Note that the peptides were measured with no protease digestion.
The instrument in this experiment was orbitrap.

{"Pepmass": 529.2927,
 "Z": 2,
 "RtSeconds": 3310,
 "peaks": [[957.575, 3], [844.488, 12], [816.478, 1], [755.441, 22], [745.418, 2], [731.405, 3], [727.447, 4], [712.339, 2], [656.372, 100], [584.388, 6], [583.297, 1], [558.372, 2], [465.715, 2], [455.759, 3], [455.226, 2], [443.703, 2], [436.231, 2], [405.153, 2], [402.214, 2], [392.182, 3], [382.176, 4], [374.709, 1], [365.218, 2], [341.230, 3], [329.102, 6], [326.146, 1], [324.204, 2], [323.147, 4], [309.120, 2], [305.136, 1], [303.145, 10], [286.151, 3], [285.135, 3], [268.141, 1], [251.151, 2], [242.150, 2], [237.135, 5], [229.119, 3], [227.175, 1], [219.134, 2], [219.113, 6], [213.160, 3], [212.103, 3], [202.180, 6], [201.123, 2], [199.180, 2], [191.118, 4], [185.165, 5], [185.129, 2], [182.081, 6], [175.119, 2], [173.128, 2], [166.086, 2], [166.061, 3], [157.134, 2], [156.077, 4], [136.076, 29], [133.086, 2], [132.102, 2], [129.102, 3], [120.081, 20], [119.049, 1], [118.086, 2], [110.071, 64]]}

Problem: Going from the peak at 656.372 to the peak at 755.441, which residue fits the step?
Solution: With a residue mass of 99.068, valine (V) matches the gap of 99.069.

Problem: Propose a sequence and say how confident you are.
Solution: ALRISDVHF
Reliability: high

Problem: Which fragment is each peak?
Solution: {"b6": 656.372, "Imm-H": 110.071, "b7": 755.441, "Imm-F": 120.081, "y2": 303.145, "internal VH": 237.135, "a7": 727.447, "b3": 341.230, "y2-H2O": 285.135, "internal IS-CO": 173.128, "a2": 157.134, "y1": 166.086, "y3": 402.214, "b3-NH3": 324.204, "internal IS": 201.123, "b2": 185.129}
Probably mixed in: GQHLFEYY (2+, m/z 528.74): y1 182.081, b3 323.147, b4 436.231, b5 583.297, b6 712.339